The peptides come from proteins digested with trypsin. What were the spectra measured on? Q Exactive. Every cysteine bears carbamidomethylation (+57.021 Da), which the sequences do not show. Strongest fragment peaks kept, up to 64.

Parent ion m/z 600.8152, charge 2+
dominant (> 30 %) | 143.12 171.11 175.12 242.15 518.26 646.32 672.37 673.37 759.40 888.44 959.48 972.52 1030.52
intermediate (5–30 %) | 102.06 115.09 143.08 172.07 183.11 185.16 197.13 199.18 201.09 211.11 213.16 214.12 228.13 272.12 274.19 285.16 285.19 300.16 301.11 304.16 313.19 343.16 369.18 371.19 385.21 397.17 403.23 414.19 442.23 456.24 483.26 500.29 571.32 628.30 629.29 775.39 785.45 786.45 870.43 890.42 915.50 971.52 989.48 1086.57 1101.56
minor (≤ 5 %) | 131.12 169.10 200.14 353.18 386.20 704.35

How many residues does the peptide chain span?
It has 11 residues.

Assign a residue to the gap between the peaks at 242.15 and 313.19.
Delta = 71.04; match: alanine (A) (residue mass 71.04).

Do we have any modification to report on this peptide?
Modifications to report: none.

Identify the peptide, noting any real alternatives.
VAAAELQDVER (prob. 99%)

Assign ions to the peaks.
175.12,y1
304.16,y2
403.23,y3
518.26,y4
646.32,y5
759.40,y6
888.44,y7
959.48,y8
1030.52,y9
1101.56,y10
171.11,b2
242.15,b3
313.19,b4
442.23,b5
386.20,y3-NH3
628.30,y5-H2O
629.29,y5-NH3
371.19,y6-H2O(2+)
870.43,y7-H2O
143.12,a2
285.19,a4
115.09,internal AA-CO
143.08,internal AA
201.09,internal AE
214.12,internal AAA
272.12,internal AAE
343.16,internal QDV
385.21,internal AAEL
456.24,internal LQDV
102.06,immonium E

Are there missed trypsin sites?
No site was missed.

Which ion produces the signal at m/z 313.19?
m/z 313.19 is due to b4, that is, the first 4 residues (VAAA), charge 1+.